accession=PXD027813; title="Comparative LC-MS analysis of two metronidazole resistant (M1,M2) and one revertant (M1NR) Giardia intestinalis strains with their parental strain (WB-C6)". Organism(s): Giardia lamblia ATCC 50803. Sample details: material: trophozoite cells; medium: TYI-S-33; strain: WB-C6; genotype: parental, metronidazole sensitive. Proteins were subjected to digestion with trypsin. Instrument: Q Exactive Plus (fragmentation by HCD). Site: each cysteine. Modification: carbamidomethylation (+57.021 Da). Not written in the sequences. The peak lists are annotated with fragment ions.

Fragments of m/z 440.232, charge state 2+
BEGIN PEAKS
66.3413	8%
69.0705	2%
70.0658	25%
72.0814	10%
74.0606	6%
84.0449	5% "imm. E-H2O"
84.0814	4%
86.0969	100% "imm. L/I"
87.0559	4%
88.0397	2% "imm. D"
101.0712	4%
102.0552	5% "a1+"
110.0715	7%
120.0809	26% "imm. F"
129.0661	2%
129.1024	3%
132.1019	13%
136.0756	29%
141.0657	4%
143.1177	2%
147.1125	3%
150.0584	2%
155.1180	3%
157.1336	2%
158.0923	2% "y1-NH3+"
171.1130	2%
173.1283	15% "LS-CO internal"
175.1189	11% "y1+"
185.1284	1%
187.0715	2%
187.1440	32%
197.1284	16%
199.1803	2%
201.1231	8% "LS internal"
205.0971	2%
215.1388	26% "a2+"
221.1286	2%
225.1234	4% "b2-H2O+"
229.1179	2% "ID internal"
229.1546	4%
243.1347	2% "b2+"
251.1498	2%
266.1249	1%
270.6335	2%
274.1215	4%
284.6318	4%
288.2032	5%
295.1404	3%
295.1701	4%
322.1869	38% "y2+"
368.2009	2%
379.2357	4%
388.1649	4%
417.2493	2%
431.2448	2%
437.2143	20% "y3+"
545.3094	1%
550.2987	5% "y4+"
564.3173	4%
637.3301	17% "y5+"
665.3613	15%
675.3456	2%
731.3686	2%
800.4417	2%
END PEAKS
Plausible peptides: {"ELSIDFR": "firm"}
Theoretical neutral mass: 878.4498 Da; Intensity explained: 53%; Cleavages seen: 5 of 6; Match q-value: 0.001; Protein: Uridine kinase (GL50803_008217, A8BYJ2); Residues: 198-204; Stretches of unproven order: E1-L2